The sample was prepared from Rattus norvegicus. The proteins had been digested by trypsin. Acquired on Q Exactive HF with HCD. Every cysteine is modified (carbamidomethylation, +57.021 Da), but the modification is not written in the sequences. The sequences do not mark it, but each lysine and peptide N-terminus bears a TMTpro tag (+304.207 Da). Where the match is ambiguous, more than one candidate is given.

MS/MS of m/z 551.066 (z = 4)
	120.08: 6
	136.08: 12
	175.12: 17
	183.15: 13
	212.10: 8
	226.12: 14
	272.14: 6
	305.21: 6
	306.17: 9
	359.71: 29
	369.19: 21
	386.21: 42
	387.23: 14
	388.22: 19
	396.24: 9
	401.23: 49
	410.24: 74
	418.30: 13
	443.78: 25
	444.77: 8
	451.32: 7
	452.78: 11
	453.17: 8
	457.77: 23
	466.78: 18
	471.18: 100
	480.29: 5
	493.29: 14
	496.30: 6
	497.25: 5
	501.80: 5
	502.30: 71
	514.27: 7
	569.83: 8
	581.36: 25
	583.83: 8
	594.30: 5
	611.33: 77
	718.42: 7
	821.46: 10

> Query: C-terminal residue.
Arginine, R.

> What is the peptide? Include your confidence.
IYHTIAYLTPLPQPNR, confident, 99%

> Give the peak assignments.
136.08 (Imm-Y) | 175.12 (y1) | 212.10 (internal-PN) | 226.12 (internal-PQ) | 272.14 (y2-17) | 305.21 (tag ion) | 306.17 (y5^2) | 359.71 (b3^2) | 369.19 (y3-17) | 386.21 (y3) | 401.23 (b4-18^2) | 410.24 (b4^2) | 418.30 (b1) | 457.77 (b5-18^2) | 466.78 (b5^2) | 493.29 (b6-18^2) | 497.25 (y4-17) | 502.30 (b6^2) | 514.27 (y4) | 581.36 (b2) | 583.83 (b7^2) | 594.30 (y5-17) | 611.33 (y5) | 718.42 (b3) | 821.46 (y7)

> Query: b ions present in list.
b1, b2, b3, b4, b5, b6 and b7.